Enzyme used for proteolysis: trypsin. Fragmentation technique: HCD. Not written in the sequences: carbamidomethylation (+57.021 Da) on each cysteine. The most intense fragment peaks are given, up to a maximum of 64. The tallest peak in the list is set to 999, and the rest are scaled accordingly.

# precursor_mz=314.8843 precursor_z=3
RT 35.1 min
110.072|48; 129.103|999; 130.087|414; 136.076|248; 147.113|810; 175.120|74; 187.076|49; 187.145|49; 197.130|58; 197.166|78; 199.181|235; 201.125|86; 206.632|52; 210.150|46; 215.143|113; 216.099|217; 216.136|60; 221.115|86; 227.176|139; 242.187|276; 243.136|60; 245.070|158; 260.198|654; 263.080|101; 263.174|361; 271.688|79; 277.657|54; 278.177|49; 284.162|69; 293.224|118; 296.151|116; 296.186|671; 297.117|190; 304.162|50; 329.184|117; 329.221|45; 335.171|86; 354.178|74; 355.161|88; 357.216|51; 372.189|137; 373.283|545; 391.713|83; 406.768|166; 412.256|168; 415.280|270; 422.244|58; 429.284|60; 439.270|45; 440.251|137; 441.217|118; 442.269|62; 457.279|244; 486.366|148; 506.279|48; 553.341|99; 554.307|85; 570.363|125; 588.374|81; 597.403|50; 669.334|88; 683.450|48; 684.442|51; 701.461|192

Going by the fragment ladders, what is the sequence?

The precursor's neutral mass is 941.631 Da, given m/z 314.8843 and charge 3+.

y ions, from the C-terminus, starting at water plus a proton (19.018):
y1 147.113: +128.095 = K
y2 260.198: +113.085 = L/I
y3 373.283: +113.085 = L/I
y4 486.366: +113.083 = L/I
y6 701.461: +215.095 = a gap, perhaps N + T, or Q + S
Final y -> MH+: 241.18 = a gap, perhaps K + L/I

b ions read from the N-terminal end; the starting point is a proton (1.007):
b2 242.187: +241.180 = a gap, perhaps K + L/I
b3 329.221: +87.034 = S
b4 457.279: +128.058 = Q
b5 570.363: +113.084 = L/I
b6 683.450: +113.087 = L/I
Subtract the last b ion from the whole peptide (MH+, less water): 241.18 = a gap, perhaps K + L/I

Sequence with mass gaps: [241.180 Da]SQLLLK. Read L as L or I.

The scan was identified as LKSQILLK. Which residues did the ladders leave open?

241.180 Da is LK, whose residues add up to 241.179.
Total: 941.627 Da calculated, 941.631 Da from the precursor.

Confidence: 99%
Marked peaks:
129.10	y1-18
130.09	y1-17
147.11	y1
187.15	y3^2+
199.18	internal-IL-28
216.10	internal-SQ
216.14	internal-KS
227.18	internal-IL
242.19	b2
260.20	y2
329.18	internal-SQI
329.22	b3
373.28	y3
406.77	y7-17^2+
415.28	y7^2+
429.28	a4
439.27	b4-18
440.25	b4-17
442.27	internal-SQIL
457.28	b4
486.37	y4
553.34	b5-17
570.36	b5
597.40	y5-17
683.45	b6
701.46	y6